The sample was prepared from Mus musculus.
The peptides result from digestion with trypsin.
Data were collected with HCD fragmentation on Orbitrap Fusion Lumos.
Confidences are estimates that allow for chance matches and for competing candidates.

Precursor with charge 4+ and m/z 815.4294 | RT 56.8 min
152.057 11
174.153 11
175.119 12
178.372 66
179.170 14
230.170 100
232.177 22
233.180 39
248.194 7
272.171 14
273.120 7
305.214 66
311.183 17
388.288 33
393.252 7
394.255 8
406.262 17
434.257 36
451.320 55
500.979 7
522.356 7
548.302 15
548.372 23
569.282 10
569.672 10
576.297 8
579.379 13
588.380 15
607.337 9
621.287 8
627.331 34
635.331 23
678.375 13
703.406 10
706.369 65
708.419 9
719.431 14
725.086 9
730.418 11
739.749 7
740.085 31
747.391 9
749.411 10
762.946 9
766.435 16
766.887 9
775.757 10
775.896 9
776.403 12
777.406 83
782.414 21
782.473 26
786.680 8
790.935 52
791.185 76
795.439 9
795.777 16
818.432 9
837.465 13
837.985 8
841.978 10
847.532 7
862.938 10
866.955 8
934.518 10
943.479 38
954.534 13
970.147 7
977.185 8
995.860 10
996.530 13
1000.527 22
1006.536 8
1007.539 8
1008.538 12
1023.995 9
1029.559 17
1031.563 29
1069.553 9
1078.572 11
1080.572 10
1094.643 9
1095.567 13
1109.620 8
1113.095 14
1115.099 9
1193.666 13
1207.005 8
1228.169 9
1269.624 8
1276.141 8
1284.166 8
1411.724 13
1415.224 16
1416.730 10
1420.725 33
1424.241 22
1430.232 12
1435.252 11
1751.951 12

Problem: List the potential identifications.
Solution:
1) [TMTpro]-ENSAAPS[Phospho]PGRPQSASPAK[TMTpro]EEQK[TMTpro] (almost certain)

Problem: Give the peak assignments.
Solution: int NSA = 273.120; intact tag = 305.214; int PGR = 311.183; a1 = 406.262; b1 = 434.257; y1 = 451.320; b2 = 548.302; y2 = 579.379; a3 = 607.337; b10-H3PO4++ = 627.331; b3 = 635.331; a4 = 678.375; b4 = 706.369; y3 = 708.419; y7++ = 719.431; y15+++ = 740.085; a5 = 749.411; y8++ = 762.946; b5 = 777.406; precursor-H3PO4++++ = 790.935; precursor-H3PO4++++ isotope = 791.185; y4 = 837.465; y10++ = 841.978; b7-H3PO4 = 943.479; y12++ = 954.534; y15++ = 1109.620; y18-H3PO4++ = 1228.169; b19++ = 1276.141